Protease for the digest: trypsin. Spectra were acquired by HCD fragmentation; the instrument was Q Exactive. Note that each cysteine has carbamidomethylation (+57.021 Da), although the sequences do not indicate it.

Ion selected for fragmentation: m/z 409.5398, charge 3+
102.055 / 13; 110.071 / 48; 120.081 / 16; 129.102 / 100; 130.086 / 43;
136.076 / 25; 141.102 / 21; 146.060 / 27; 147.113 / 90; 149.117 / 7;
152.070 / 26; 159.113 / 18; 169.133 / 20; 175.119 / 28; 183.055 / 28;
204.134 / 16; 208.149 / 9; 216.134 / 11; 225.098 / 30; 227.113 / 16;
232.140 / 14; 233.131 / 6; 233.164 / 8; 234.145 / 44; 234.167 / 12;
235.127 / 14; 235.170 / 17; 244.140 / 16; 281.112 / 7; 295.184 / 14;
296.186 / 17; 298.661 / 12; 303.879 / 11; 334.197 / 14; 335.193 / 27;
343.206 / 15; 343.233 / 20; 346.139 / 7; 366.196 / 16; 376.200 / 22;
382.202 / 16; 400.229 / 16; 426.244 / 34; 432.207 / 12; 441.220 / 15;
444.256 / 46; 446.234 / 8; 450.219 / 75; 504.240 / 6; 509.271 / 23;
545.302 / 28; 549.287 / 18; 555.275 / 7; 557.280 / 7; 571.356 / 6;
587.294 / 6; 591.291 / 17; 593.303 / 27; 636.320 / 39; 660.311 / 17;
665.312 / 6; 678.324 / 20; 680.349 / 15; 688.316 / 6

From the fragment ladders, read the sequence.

The precursor has m/z 409.5398 and charge 3+, which gives a neutral mass of 1225.598 Da.

Stepping through the y ions from the C-terminus, beginning from water plus a proton (19.018):
y1 147.113: +128.095 = K
y2 234.145: +87.032 = S
y3 335.193: +101.048 = T
y4 450.219: +115.026 = D
y5 549.287: +99.068 = V
y6 636.320: +87.033 = S
From the last y ion up to MH+: 590.28 = a stretch that the mass alone does not identify

Start at 1.007 (a proton) and follow the b series from the N-terminus:
b2 244.140: +243.133 = a gap consistent with D + K, or R + S
b3 343.206: +99.066 = V
b4 444.256: +101.050 = T
b5 591.291: +147.035 = M(+15.99)
b6 678.324: +87.033 = S

Together the steps give <243.133>VTM[+15.9949]SVDTSK, with each open stretch written as its mass.

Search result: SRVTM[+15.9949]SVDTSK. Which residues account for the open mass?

243.133 Da is SR, whose residues add up to 243.133.
The peptide's calculated mass is 1225.597 Da.

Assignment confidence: firm, 99%
Annotated peaks: 129.102 y1-H2O+, 130.086 y1-NH3+, 147.113 y1+, 216.134 y2-H2O+, 227.113 b2-NH3+, 234.145 y2+, 244.140 b2+, 335.193 y3+, 343.206 b3+, 426.244 b4-H2O+, 432.207 y4-H2O+, 444.256 b4+, 450.219 y4+, 549.287 y5+, 591.291 b5+, 636.320 y6+, 660.311 b6-H2O+, 678.324 b6+